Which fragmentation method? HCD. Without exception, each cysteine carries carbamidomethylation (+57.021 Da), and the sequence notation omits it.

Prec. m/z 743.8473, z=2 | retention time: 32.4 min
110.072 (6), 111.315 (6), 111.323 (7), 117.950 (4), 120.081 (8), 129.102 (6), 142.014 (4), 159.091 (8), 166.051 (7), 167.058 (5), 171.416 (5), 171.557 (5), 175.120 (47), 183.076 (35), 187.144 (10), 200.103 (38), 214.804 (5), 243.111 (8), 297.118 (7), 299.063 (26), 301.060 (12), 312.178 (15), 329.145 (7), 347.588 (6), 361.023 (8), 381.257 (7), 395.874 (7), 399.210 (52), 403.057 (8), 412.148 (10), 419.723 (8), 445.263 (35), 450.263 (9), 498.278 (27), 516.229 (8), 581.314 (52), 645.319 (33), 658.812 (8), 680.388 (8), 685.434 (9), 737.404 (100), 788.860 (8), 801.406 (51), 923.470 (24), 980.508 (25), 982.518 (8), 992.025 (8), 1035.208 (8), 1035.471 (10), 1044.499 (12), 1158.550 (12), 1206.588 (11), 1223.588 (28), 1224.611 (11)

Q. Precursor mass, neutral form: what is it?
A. The expression (m/z − 1.00728) × 2 evaluates to 1485.680 Da.

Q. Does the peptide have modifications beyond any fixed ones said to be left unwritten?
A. Yes. The peptide carries the following: oxidation on M9.

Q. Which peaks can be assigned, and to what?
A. 175.120 y1 +R; 312.178 y2 +H; 399.210 y3 +S; 498.278 y4 +V; 645.319 y5 +M[Oxidation]; 801.406 y7 +GV; 1044.499 y9 +GW; 1158.550 y10 +N; 200.103 b2 +AQ; 329.145 b3 +E; 581.314 y5-CH4SO; 680.388 y6-CH4SO; 737.404 y7-CH4SO; 980.508 y9-CH4SO; 1223.588 y11-CH4SO; 183.076 b2-NH3; 110.072 immonium H; 159.091 immonium W

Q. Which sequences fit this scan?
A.
1. AQENGWGVM[Oxidation]VSHR, 99%

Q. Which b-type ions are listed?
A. b2 and b3.